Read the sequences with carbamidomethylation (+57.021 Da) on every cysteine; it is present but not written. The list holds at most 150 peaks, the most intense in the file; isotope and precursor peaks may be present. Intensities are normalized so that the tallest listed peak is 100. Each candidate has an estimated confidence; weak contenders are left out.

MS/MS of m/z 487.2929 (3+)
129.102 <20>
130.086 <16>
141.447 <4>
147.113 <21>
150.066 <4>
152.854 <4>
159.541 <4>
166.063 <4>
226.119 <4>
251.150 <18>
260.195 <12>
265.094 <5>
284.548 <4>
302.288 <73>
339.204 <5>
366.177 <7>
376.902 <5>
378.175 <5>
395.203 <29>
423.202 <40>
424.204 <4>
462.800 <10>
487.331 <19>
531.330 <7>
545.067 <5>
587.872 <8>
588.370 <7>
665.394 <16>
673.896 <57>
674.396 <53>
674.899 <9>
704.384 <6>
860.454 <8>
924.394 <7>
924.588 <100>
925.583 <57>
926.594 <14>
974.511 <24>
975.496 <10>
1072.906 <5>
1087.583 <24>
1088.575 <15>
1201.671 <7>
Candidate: IGDLHPQIVNLLK
How sure: high, 99%
Calculated mass: 1458.8558 Da; Error: +0.7 ppm; Intensity explained: 68%; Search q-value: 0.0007; Protein: Collagen alpha-3(VI) chain (COL6A3, P12111); Residues: 1002-1014; Neutral mass: 1458.857 Da; Residues the ladder does not order: G2-D3, P6-N10
Assignments: 129.102 is y(1)-H2O | 130.086 is y(1)-NH3 | 147.113 is y(1) | 226.119 is PQ internal | 251.150 is LH internal | 260.195 is y(2) | 339.204 is PQI internal | 366.177 is DLH internal | 423.202 is GDLH internal | 424.204 is GDLH internal M+1 | 462.800 is y(8)^2 | 531.330 is y(9)^2 | 587.872 is y(10)^2 | 588.370 is y(10)^2 M+1 | 665.394 is y(12)-NH3^2 | 673.896 is y(12)^2 | 674.396 is y(12)^2 M+1 | 674.899 is y(12)^2 M+2 | 924.588 is y(8) | 925.583 is y(8) M+1 | 926.594 is y(8) M+2 | 1087.583 is b(10)

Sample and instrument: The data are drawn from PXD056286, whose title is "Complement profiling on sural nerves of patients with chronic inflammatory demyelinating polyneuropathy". The sample comes from Homo sapiens. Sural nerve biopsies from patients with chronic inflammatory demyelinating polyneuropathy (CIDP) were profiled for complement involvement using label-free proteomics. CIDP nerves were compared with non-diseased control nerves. Recorded for this sample: material: sural nerve. The protease used was trypsin. These are HCD spectra acquired on Q Exactive HF.